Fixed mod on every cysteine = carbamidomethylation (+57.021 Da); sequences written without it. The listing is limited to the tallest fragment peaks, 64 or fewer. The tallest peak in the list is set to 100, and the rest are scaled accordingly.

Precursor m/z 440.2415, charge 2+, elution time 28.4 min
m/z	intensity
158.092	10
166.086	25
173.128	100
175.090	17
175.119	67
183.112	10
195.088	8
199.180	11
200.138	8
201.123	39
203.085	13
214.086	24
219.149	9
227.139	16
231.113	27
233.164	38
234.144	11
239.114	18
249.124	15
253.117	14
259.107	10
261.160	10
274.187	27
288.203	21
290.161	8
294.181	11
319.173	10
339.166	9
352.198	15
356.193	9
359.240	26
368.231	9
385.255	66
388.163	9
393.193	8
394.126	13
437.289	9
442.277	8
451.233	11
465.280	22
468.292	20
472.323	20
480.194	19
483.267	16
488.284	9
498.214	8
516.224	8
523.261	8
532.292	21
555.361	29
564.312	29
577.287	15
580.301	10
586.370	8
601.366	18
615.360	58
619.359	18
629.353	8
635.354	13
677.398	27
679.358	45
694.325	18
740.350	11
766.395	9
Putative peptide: SLFM(ox)PLR
Reliability: 99%
Theoretical neutral mass: 878.4684 Da
Error: +0.0 ppm
Bond coverage: 5 of 6
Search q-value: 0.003
Order taken from the database: S1-L2
Peak identities: a2 (173.128), y1 (175.119), y3 (385.255), y5-CH4SO (615.360), y5 (679.358), b2 (201.123), y4 (532.292), y2 (288.203), y4-CH4SO (468.292), b2-H2O (183.112), y1-NH3 (158.092), y3-NH3 (368.231)
Likely interfering peptide: HGGGGGGFGGGGFGSR/3 at m/z 440.87, with b2 (195.088), y3 (319.173), b7 (480.194), y5 (523.261), y8 (694.325)

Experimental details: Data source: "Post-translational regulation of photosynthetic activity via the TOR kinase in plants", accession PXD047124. Sample from Nicotiana benthamiana. Recorded for this sample: material: leaf; treatment: biotin labelling; time: 30 min; extract: streptavidin enrichment of biotinylated proteins. The digestion used trypsin. Acquired on Q Exactive with HCD.